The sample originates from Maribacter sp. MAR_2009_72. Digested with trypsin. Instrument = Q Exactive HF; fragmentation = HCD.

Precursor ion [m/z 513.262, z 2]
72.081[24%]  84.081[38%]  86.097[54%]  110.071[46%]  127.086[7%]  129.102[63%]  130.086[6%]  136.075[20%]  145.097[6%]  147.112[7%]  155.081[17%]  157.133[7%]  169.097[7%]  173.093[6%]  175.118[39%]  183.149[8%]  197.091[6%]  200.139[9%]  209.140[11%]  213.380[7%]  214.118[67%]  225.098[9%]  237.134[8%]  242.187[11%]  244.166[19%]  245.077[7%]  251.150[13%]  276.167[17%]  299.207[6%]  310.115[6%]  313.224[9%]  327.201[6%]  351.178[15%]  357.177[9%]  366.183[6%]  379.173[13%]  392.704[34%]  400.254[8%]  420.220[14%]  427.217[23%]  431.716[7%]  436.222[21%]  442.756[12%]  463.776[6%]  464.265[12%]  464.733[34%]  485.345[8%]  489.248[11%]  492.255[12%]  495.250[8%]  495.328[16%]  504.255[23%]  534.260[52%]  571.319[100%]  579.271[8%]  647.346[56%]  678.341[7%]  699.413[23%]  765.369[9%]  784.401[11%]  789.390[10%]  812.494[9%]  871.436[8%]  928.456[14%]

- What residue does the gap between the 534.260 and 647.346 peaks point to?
  Peak-to-peak difference 113.086; matches leucine or isoleucine (L/I), residue mass 113.084.

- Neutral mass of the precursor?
  Result 1024.509 Da; calc: (m/z − 1.00728) × 2.

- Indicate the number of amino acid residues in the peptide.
  Residues: 10.

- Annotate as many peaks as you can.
  Imm-L/I at 86.097, Imm-H at 110.071, a(2) at 127.086, b(2) at 155.081, y(1) at 175.118, a(3) at 214.118, internal SH at 225.098, internal HL at 251.150, y(2) at 276.167, a(4) at 351.178, b(4) at 379.173, y(7)^2 at 392.704, y(4) at 420.220, y(8)-H2O^2 at 427.217, y(8)^2 at 436.222, y(9)^2 at 464.733, b(5) at 492.255, prec-H2O^2 at 504.255, y(5) at 534.260, y(6) at 647.346, y(7) at 784.401, y(8) at 871.436, y(9) at 928.456

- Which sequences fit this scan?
  PGSHLNSGTR (99%)

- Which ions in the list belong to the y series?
  y1, y2, y4, y5, y6, y7, y8 and y9.

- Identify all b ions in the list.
  b2, b4 and b5.

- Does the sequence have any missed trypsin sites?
  None were missed.

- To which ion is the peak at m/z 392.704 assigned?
  The signal at m/z 392.704 is annotated y(7)^2: the last 7 residues (HLNSGTR), charge 2+.